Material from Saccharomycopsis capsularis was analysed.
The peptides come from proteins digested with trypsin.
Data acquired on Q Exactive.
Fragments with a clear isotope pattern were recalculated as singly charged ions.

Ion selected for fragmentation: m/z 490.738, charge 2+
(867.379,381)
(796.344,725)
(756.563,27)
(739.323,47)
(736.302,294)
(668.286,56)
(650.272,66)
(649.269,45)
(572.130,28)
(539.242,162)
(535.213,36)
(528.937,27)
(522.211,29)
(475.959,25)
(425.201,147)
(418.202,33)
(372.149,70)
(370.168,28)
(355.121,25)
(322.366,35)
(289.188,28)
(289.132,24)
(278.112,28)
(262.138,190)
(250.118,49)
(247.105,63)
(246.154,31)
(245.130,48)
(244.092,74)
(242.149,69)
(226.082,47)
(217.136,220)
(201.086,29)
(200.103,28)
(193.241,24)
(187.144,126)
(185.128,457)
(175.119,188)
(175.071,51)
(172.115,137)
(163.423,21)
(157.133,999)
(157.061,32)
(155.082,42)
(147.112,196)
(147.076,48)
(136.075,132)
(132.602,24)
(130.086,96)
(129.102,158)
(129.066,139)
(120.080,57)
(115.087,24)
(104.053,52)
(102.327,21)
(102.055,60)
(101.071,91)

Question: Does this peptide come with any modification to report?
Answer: Nope.

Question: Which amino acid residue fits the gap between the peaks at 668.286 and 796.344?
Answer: That is a gap of 128.058, so it matches glutamine (Q) (residue mass 128.059).

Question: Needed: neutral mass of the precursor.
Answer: The neutral mass is 979.461 Da, from (m/z − 1.00728) × 2.

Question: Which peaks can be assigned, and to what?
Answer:
mz,ion
147.112,y1
262.138,y2
539.242,y4
668.286,y5
796.344,y6
867.379,y7
185.128,b2
129.102,y1-H2O
130.086,y1-NH3
650.272,y5-H2O
425.201,b4-NH3
157.133,a2
200.103,int(AQ)
250.118,int(YN-CO)
278.112,int(YN)
535.213,int(QEYN)
101.071,immonium Q
102.055,immonium E
136.075,immonium Y

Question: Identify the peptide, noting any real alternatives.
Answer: LAQEYNDK 98%

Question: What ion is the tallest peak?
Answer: The peak at m/z 157.133 is the ion a2, which here means the first 2 residues (LA), charge 1+, minus CO.

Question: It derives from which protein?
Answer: Uncharacterized protein (DASC09_054410, A0AAV5QUA0, Saccharomycopsis crataegensis), residues 201 to 208.

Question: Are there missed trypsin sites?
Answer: The peptide contains none.

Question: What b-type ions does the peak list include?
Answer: b2.